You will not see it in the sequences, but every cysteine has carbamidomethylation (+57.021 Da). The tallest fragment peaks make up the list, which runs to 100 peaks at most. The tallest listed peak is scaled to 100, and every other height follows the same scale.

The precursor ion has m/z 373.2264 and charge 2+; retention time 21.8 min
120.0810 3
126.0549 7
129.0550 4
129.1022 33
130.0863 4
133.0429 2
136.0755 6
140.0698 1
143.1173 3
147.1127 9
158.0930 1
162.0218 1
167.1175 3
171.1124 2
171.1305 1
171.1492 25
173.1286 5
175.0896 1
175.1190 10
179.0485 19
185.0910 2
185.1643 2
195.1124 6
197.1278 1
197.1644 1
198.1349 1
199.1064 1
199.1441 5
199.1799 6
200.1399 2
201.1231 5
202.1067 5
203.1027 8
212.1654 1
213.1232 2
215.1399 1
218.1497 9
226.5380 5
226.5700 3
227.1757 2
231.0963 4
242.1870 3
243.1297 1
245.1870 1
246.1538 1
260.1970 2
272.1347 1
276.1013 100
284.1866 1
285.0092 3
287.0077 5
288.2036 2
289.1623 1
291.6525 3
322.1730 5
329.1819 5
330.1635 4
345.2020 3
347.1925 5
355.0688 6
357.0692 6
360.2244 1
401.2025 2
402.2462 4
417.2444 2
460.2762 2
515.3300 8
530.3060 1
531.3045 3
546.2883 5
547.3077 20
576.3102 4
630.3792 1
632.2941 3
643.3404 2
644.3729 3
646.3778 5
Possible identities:
1) VVSIEAK (0.99)
Modifications: none; Chemical formula: C33H60N8O11; Calculated mass: 744.4382 Da; Error: +0.1 ppm; Intensity explained: 31%; Backbone bonds with an ion: 6 of 6; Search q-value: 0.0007; Species: Fervidobacterium changbaicum; Measured neutral mass: 744.438 Da; Order taken from the database: none
Fragment ions: y1-H2O = 129.1022 | y1-NH3 = 130.0863 | y1 = 147.1127 | a2 = 171.1492 | b2 = 199.1441 | y2-H2O = 200.1399 | y2-NH3 = 201.1231 | y2 = 218.1497 | y3-H2O = 329.1819 | y3-NH3 = 330.1635 | y3 = 347.1925 | int SIEA = 401.2025 | y4 = 460.2762 | y5 = 547.3077 | y6 = 646.3778

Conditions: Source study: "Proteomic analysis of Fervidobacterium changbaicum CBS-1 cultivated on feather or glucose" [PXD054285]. Sample: Fervidobacterium changbaicum. Recorded for this sample: strain: CBS-1; genome: CP026721. The proteins were cleaved with trypsin. The peptides were measured on Orbitrap Exploris 480.